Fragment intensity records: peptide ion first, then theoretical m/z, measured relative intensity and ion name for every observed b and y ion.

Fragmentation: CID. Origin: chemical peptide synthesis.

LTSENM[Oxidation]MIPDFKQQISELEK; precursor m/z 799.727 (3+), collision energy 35
431.214[1%] = b4
487.761[2%] = y8^2
545.257[1%] = b5
551.809[4%] = y9^2
605.314[3%] = y5
625.343[29%] = y10^2
682.856[3%] = y11^2
692.292[2%] = b6
712.333[3%] = b12^2
718.398[5%] = y6
731.383[100%] = y12^2
776.363[1%] = b13^2
787.925[30%] = y13^2
823.332[2%] = b7
846.457[2%] = y7
853.445[9%] = y14^2
896.934[1%] = b15^2
926.963[5%] = y15^2
936.417[10%] = b8
974.515[5%] = y8
983.984[18%] = y16^2
1048.506[6%] = y17^2
1061.513[1%] = b18^2
1092.022[49%] = y18^2
1126.035[2%] = b19^2
1142.545[6%] = y19^2
1148.496[8%] = b10
1461.758[2%] = y12

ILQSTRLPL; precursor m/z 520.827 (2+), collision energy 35
227.175[22%] = b2
229.155[71%] = y2
342.239[14%] = y3
343.713[3%] = y6^2
350.211[1%] = b6^2
355.234[18%] = b3
406.753[4%] = b7^2
407.743[67%] = y7^2
442.266[5%] = b4
455.279[36%] = b8^2
464.285[19%] = y8^2
498.340[16%] = y4
543.314[2%] = b5
599.388[13%] = y5
686.420[54%] = y6
699.415[18%] = b6
812.499[100%] = b7
814.478[57%] = y7
909.552[3%] = b8
927.562[3%] = y8

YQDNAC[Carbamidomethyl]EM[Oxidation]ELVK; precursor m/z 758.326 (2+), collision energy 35
246.181[3%] = y2
292.129[17%] = b2
359.265[6%] = y3
382.697[2%] = y6^2
407.156[6%] = b3
488.308[10%] = y4
498.230[1%] = y8^2
521.199[5%] = b4
592.236[1%] = b5
612.765[5%] = y10^2
676.795[11%] = y11^2
995.454[22%] = y8
1028.345[2%] = b8
1109.497[19%] = y9
1157.387[6%] = b9
1224.524[100%] = y10
1270.471[6%] = b10
1352.582[7%] = y11
1369.540[13%] = b11

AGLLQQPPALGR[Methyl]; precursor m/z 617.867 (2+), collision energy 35
189.135[1%] = y1
242.150[8%] = b3
246.156[5%] = y2
312.695[3%] = y6^2
355.234[11%] = b4
359.240[4%] = y3
430.277[4%] = y4
440.754[5%] = y8^2
483.293[21%] = b5
497.296[8%] = y9^2
527.330[6%] = y5
553.838[4%] = y10^2
582.348[4%] = y11^2
611.351[27%] = b6
624.383[100%] = y6
708.404[2%] = b7
752.441[33%] = y7
876.494[3%] = b9
880.500[18%] = y8
989.578[5%] = b10
993.584[1%] = y9
1046.599[2%] = b11

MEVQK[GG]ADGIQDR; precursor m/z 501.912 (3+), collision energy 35
175.119[4%] = y1
209.606[1%] = y3^2
261.090[51%] = b2
266.148[3%] = y4^2
290.146[9%] = y2
294.659[3%] = y5^2
352.172[7%] = y6^2
360.159[19%] = b3
365.681[6%] = b5^2
387.691[8%] = y7^2
401.200[14%] = b6^2
418.204[75%] = y3
458.713[38%] = b7^2
487.224[6%] = b8^2
488.217[25%] = b4
508.760[9%] = y8^2
531.289[13%] = y4
543.766[18%] = b9^2
572.789[23%] = y9^2
588.310[46%] = y5
607.795[5%] = b10^2
622.323[100%] = y10^2
665.309[3%] = b11^2
686.844[54%] = y11^2
703.337[43%] = y6
730.355[6%] = b5
774.374[11%] = y7
801.392[5%] = b6
916.419[3%] = b7
973.441[2%] = b8
1016.512[2%] = y8

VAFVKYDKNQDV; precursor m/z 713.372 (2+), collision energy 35
233.113[2%] = y2
318.181[45%] = b3
354.708[2%] = b6^2
361.172[3%] = y3
417.250[17%] = b4
475.215[7%] = y4
476.269[3%] = b8^2
505.251[8%] = y8^2
533.290[6%] = b9^2
545.345[7%] = b5
554.785[11%] = y9^2
597.319[29%] = b10^2
603.310[21%] = y5
628.320[75%] = y10^2
654.833[100%] = b11^2
663.838[81%] = y11^2
823.435[25%] = b7
881.400[84%] = y7
951.530[17%] = b8
1009.495[60%] = y8
1065.573[5%] = b9
1108.563[15%] = y9
1193.631[5%] = b10
1255.632[7%] = y10

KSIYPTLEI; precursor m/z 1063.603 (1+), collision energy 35
329.218[2%] = b3
374.229[4%] = y3
475.276[8%] = y4
492.282[27%] = b4
572.329[97%] = y5
589.334[4%] = b5
690.382[12%] = b6
735.392[63%] = y6
803.466[81%] = b7
848.476[2%] = y7
932.509[100%] = b8
935.508[3%] = y8

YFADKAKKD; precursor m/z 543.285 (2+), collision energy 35
262.140[14%] = y2
311.139[27%] = b2
382.176[5%] = b3
388.219[14%] = y7^2
390.235[4%] = y3
412.719[1%] = b7^2
461.272[22%] = y4
476.766[100%] = b8^2
497.203[15%] = b4
589.367[21%] = y5
625.298[7%] = b5
696.335[11%] = b6
704.394[10%] = y6
775.431[54%] = y7
824.430[24%] = b7
922.499[4%] = y8

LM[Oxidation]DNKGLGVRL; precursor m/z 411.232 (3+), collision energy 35
222.650[2%] = y4^2
261.127[11%] = b2
279.192[3%] = y5^2
288.203[4%] = y2
307.703[2%] = y6^2
309.649[3%] = b5^2
338.160[5%] = b6^2
371.750[3%] = y7^2
376.154[14%] = b3
387.271[6%] = y3
394.702[9%] = b7^2
428.772[39%] = y8^2
444.293[71%] = y4
486.285[100%] = y9^2
490.197[2%] = b4
550.798[9%] = b10^2
557.377[10%] = y5
559.803[73%] = y10^2
614.398[17%] = y6
618.292[5%] = b5
675.313[6%] = b6
788.397[2%] = b7

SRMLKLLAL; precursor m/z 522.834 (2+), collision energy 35
203.139[21%] = y2
244.140[9%] = b2
316.223[6%] = y3
335.747[6%] = y6^2
365.226[26%] = b6^2
375.181[9%] = b3
401.267[9%] = y7^2
421.768[87%] = b7^2
429.307[9%] = y4
457.286[100%] = b8^2
479.318[4%] = y8^2
488.265[92%] = b4
557.402[9%] = y5
616.360[64%] = b5
670.486[9%] = y6
729.444[57%] = b6
801.527[15%] = y7
842.528[47%] = b7
913.565[11%] = b8

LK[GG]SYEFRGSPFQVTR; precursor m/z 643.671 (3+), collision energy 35
356.229[4%] = b2
374.211[1%] = y6^2
443.261[2%] = b3
503.294[1%] = y4
524.288[1%] = y9^2
591.799[3%] = b9^2
597.823[18%] = y10^2
606.325[12%] = b4
662.344[3%] = y11^2
735.367[4%] = b5
743.875[12%] = y12^2
747.415[3%] = y6
787.392[100%] = y13^2
891.468[1%] = y8
908.460[7%] = y14^2

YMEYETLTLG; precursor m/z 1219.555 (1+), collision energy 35
716.260[5%] = b5
817.307[5%] = b6
930.391[37%] = b7
1031.439[27%] = b8
1144.523[100%] = b9

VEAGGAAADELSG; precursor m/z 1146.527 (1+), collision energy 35
414.198[1%] = b5
520.225[2%] = y5
556.273[5%] = b7
591.262[2%] = y6
627.310[12%] = b8
662.299[8%] = y7
733.336[2%] = y8
742.337[18%] = b9
790.358[2%] = y9
847.379[9%] = y10
871.379[30%] = b10
918.416[23%] = y11
984.463[100%] = b11
1071.495[51%] = b12